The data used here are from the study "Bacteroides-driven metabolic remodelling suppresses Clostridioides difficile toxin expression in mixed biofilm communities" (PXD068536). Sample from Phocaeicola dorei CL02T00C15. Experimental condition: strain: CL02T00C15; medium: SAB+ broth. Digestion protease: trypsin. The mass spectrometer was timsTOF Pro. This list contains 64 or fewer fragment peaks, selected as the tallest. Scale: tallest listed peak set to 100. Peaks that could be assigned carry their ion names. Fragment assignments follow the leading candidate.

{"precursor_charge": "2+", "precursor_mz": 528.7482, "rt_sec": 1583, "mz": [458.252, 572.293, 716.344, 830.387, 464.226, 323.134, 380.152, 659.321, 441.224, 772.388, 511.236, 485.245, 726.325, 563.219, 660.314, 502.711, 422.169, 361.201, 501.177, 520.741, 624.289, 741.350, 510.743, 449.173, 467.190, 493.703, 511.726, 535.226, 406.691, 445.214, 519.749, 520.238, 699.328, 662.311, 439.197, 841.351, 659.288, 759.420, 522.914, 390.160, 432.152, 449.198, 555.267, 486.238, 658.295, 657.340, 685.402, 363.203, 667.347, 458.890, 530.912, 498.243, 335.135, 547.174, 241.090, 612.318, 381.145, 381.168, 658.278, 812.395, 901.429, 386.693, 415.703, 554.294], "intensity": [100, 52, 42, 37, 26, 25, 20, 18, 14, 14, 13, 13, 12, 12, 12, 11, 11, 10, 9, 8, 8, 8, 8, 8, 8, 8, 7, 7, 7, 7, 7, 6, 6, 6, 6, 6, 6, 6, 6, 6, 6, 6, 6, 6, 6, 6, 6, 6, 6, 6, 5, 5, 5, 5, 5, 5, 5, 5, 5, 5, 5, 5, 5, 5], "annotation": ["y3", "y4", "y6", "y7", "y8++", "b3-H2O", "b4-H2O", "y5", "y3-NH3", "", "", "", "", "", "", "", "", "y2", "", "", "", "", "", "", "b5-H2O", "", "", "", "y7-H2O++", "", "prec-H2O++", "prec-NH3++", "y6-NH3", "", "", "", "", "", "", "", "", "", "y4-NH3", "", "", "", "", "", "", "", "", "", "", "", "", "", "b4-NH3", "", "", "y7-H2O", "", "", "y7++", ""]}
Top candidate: EPNGSNPWR
Confidence: 0.99
Modifications: none
Chemical formula: C45H65N15O15
Monoisotopic mass: 1055.4785 Da
Error: +3.2 ppm